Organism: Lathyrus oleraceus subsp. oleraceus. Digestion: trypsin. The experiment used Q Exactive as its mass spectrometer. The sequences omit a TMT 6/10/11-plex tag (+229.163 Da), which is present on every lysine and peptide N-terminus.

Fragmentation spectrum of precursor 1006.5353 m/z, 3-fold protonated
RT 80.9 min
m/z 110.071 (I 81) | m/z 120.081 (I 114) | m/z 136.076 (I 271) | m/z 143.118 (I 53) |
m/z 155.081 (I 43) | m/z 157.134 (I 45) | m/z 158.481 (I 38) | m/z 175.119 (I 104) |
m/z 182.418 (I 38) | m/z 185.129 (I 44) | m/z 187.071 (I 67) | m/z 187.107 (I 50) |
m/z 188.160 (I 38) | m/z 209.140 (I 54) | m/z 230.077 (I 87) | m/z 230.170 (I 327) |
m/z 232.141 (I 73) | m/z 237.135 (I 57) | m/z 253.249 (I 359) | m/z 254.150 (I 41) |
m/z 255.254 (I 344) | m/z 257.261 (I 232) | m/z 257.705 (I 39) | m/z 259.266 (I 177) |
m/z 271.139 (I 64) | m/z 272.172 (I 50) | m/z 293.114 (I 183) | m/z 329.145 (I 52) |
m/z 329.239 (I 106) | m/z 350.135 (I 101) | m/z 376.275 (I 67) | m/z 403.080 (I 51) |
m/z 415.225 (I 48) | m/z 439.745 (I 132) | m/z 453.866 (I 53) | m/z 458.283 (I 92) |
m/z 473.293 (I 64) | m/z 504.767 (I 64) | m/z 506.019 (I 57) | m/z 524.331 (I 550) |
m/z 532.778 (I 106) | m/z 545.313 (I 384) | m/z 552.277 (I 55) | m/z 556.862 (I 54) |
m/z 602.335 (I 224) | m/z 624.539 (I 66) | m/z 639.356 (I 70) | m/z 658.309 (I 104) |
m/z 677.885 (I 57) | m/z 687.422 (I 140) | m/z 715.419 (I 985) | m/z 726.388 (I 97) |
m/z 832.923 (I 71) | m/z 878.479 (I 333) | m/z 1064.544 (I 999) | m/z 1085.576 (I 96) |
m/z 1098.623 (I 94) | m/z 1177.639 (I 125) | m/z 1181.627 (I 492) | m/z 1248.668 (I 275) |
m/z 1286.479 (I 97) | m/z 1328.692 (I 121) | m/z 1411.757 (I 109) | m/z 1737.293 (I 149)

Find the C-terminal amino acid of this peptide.
R = arginine.

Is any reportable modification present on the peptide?
Modifications to report: none.

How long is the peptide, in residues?
27 residues.

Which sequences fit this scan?
VTDGIYEGIAIGGDVFPGSTLSDHVLR (0.99)

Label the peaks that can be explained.
H immonium (110.071), F immonium (120.081), Y immonium (136.076), int. PG (155.081), int. IA-CO (157.134), y1 (175.119), int. IA (185.129), int. EG (187.071), int. HV-CO (209.140), int. GGD (230.077), tag ion (230.170), int. HV (237.135), int. YE (293.114), int. GGDV (329.145), b1 (329.239), int. YEG (350.135), y4 (524.331), b3 (545.313), b4 (602.335), y5 (639.356), a5 (687.422), b5 (715.419), y6 (726.388), b6 (878.479), b8 (1064.544), b9 (1177.639), y11 (1181.627), b10 (1248.668), y12 (1328.692)

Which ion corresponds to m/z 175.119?
The ion y1 gives the peak at m/z 175.119; it corresponds to the last residue (R), charge 1+.

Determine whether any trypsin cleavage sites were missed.
Zero.

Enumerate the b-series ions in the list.
b1, b3, b4, b5, b6, b8, b9 and b10.